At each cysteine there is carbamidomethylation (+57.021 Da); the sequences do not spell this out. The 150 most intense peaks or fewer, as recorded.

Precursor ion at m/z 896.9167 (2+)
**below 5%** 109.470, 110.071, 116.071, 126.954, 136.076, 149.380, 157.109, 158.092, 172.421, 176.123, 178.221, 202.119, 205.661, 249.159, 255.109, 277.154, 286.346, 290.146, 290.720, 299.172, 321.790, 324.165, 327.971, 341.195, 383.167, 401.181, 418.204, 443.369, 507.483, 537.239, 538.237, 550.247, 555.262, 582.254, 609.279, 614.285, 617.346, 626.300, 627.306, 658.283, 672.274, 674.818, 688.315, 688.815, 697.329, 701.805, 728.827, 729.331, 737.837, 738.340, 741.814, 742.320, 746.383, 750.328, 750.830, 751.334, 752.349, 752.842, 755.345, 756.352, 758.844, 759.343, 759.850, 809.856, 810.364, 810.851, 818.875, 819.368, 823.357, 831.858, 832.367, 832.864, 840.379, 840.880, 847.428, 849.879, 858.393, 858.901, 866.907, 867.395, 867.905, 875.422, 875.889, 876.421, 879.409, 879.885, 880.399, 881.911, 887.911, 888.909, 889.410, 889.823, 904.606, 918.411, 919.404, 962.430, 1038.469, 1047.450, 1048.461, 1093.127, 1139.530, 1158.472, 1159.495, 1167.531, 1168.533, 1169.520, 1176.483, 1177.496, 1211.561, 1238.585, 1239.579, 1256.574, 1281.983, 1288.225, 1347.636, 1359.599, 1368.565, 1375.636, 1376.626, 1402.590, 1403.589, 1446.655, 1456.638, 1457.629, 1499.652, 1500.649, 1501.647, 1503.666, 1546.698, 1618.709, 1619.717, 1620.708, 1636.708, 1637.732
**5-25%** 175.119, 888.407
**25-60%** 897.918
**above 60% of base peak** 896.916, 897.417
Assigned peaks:
y1	175.119
y2	290.146
y3	418.204
y4	555.262
y5	626.300
y6	755.345
y7	918.411
y8	1047.450
y9	1176.483
y12^2	758.844
y13^2	840.379
b2	277.154
b5	617.346
b6	746.383
b7	875.422
b8	1038.469
b9	1167.531
b10	1238.585
b11	1375.636
b11^2	688.315
b12	1503.666
b12^2	752.349
b13	1618.709
b13^2	809.856
y1-H2O	157.109
y1-NH3	158.092
y3-NH3	401.181
y4-NH3	538.237
y5-NH3	609.279
y9-H2O	1158.472
y10-NH3^2	658.283
y11-NH3	1402.590
y11-NH3^2	701.805
y12-NH3	1499.652
y12-NH3^2	750.328
y13-NH3^2	831.858
b7-NH3	858.393
a2	249.159
a7	847.428
a9	1139.530
a11	1347.636
prec-H2O^2	887.911
prec-NH3^2	888.407
prec^2	896.916
int. PSR	341.195
immonium H	110.071
immonium Y	136.076
y1 iso1	176.123
y5 iso1	627.306
b11^2 iso1	688.815
y12-NH3^2 iso1	750.830
y12-NH3^2 iso2	751.334
y6 iso1	756.352
y12^2 iso1	759.343
y12^2 iso2	759.850
b13^2 iso1	810.364
y13-NH3^2 iso1	832.367
y13-NH3^2 iso2	832.864
y13^2 iso1	840.880
b7 iso1	876.421
prec-NH3^2 iso1	888.909
prec-NH3^2 iso2	889.410
prec^2 iso1	897.417
prec^2 iso2	897.918
y8 iso1	1048.461
b9 iso1	1168.533
y9 iso1	1177.496
b10 iso1	1239.579
y11-NH3 iso1	1403.589
y12-NH3 iso1	1500.649
y12-NH3 iso2	1501.647
b13 iso1	1619.717
b13 iso2	1620.708
Top candidate: IYPSREEYEAHQDR [99%]
PTMs: none
Molecular formula: C77H113N23O27
Error: +0.7 ppm

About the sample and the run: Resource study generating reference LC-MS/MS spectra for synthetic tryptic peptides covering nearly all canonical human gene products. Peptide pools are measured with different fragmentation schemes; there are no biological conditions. Sample details: run type: standard. Fragmentation method: HCD. The peptides are synthetic standards.